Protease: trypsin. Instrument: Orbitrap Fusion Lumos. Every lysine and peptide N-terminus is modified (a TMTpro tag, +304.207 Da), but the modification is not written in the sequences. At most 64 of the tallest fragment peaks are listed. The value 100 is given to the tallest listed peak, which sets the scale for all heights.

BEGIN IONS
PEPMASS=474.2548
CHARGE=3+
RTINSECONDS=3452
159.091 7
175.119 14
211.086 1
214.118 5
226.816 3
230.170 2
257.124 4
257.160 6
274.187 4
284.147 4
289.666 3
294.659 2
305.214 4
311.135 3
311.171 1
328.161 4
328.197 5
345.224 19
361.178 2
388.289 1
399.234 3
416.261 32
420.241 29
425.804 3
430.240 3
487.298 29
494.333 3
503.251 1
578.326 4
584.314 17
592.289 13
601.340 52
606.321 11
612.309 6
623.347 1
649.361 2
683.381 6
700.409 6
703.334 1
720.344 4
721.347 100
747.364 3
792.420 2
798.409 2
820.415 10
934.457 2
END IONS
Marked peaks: 175.12 = y1+ +R | 274.19 = y2+ +V | 345.22 = y3+ +A | 416.26 = y4+ +A | 487.30 = y5+ +A | 601.34 = y6+ +N | 700.41 = y7+ +V | 420.24 = b1+ +D | 606.32 = b2+ +W | 721.35 = b3+ +D | 820.42 = b4+ +V | 934.46 = b5+ +N | 257.16 = y2-NH3+ | 328.20 = y3-NH3+ | 399.23 = y4-NH3+ | 584.31 = y6-NH3+ | 683.38 = y7-NH3+ | 798.41 = y8-NH3+ | 703.33 = b3-H2O+ | 578.33 = a2+ | 792.42 = a4+ | 214.12 = VN internal | 257.12 = NAA internal | 328.16 = NAAA internal | 159.09 = imm. W | 305.21 = cleaved tag
Ranking:
1) DWDVNAAAVR (near certain)
Mods: only the fixed ones; Formula: C56[13C]7H98N16[15N]2O19; Calculated mass: 1419.7431 Da; Mass error: -0.4 ppm; Explained intensity: 86%; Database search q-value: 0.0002; Measured neutral mass: 1419.743 Da; Residues the ladder does not order: none